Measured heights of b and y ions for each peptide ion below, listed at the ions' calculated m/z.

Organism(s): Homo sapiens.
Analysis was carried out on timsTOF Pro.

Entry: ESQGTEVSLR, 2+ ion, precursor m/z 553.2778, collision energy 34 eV
288.2030=26.0 "y2"
375.2350=100.0 "y3"
474.3035=30.3 "y4"
603.3461=5.5 "y5"
632.2522=46.7 "b6"
704.3937=49.1 "y6"
761.4152=32.7 "y7"

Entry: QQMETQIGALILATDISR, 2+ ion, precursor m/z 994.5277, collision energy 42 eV
375.2350=44.8 "y3"
591.3097=100.0 "y5"
618.2552=66.9 "b5"
662.3468=65.5 "y6"
775.4308=37.9 "y7"
859.3978=60.0 "b7"
888.5149=29.7 "y8"
987.4564=73.1 "b9"
1001.5990=45.5 "y9"
1072.6361=45.5 "y10"
1129.6576=80.0 "y11"
1242.7416=35.9 "y12"

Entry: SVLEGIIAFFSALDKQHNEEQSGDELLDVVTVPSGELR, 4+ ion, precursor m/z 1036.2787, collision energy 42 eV
429.2344=71.2 "b4"
658.3519=74.0 "y6"
712.4240=27.4 "b7"
757.4203=12.3 "y7"
783.4611=75.3 "b8"
858.4680=100.0 "y8"
930.5295=94.5 "b9"
957.5364=12.3 "y9"

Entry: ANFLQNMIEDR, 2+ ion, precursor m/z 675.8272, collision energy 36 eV
290.1459=60.0 "y2"
333.1557=100.0 "b3"
419.1885=57.0 "y3"
532.2725=95.0 "y4"
663.3130=80.0 "y5"
688.3413=12.0 "b6"
777.3560=46.0 "y6"
905.4146=58.0 "y7"
1018.4986=65.0 "y8"
1165.5670=18.0 "y9"

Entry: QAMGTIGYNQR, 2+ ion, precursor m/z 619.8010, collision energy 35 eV
417.2205=33.9 "y3"
580.2838=45.4 "y4"
602.2966=62.8 "b6"
637.3052=100.0 "y5"
750.3893=49.2 "y6"
851.4370=18.6 "y7"
908.4584=43.2 "y8"
1039.4989=21.9 "y9"
1110.5360=30.6 "y10"